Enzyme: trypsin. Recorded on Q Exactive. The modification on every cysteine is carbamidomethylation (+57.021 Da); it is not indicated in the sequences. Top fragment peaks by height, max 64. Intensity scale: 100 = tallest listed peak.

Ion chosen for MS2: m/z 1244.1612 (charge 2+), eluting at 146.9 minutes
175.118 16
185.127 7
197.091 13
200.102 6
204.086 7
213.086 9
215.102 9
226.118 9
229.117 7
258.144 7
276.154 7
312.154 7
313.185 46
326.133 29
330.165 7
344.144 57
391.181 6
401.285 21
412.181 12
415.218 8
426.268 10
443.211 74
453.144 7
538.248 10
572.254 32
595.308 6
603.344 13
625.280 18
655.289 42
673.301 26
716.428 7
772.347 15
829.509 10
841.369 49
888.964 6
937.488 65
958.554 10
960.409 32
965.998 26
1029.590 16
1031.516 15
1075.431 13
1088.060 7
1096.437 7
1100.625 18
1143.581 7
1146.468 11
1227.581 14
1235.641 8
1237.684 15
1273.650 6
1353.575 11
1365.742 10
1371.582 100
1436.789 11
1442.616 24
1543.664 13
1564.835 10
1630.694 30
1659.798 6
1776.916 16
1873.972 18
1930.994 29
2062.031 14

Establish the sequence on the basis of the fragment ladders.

With m/z 1244.1612 and charge 2+, the precursor has a neutral mass of 2486.308 Da.

y ladder (C-terminus first), start = water + proton (19.018):
y1 175.118: +156.100 = R
y3 401.285: +226.167 = a mass that would fit L/I + L/I
y5 603.344: +202.059 = a gap that may be A + M, or D + S (this step gives no order)
y6 716.428: +113.084 = L/I
y7 829.509: +113.081 = L/I
y8 958.554: +129.045 = E
y9 1029.590: +71.036 = A
y10 1100.625: +71.035 = A
y11 1237.684: +137.059 = H
y12 1365.742: +128.058 = Q
y13 1436.789: +71.047 = A
y14 1564.835: +128.046 = Q
y16 1776.916: +212.081 = a gap that may be D + P (this step gives no order)
y17 1873.972: +97.056 = P
y18 1930.994: +57.022 = G
y19 2062.031: +131.037 = M
What remains between the final y ion and the whole peptide (MH+)? 425.28 = residues left unassigned

We read the b series from the N-terminus, starting from a proton (1.007):
b2 185.127: +184.120 = a gap that may be A + L/I (this step gives no order)
b3 313.185: +128.058 = Q
b4 426.268: +113.083 = L/I

That gives <gap 184.120>QLMGP<gap 212.081>QAQHAAELL<gap 202.059><gap 226.167>R; these steps do not settle the rest. L stands for leucine or isoleucine, which have the same mass.

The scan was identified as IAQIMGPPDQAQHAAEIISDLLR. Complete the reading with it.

IA weighs 184.121, for the gap of 184.120.
PD weighs 212.080, for the gap of 212.081.
SD weighs 202.059, for the gap of 202.059.
LL weighs 226.168, for the gap of 226.167.
The peptide's calculated mass is 2486.295 Da.

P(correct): 0.90
Explained peaks: y1+ (175.118) | b2+ (185.127) | b3+ (313.185) | y3+ (401.285) | internal-PDQA (412.181) | b4+ (426.268) | y5+ (603.344) | y6+ (716.428) | y7+ (829.509) | y16++ (888.964) | y17++ (937.488) | y8+ (958.554) | y18++ (965.998) | y9+ (1029.590) | y19++ (1031.516) | y20++ (1088.060) | y10+ (1100.625) | y21-NH3++ (1143.581) | prec-NH3++ (1235.641) | y11+ (1237.684) | y12+ (1365.742) | y13+ (1436.789) | y14+ (1564.835) | y16+ (1776.916) | y17+ (1873.972) | y18+ (1930.994) | y19+ (2062.031)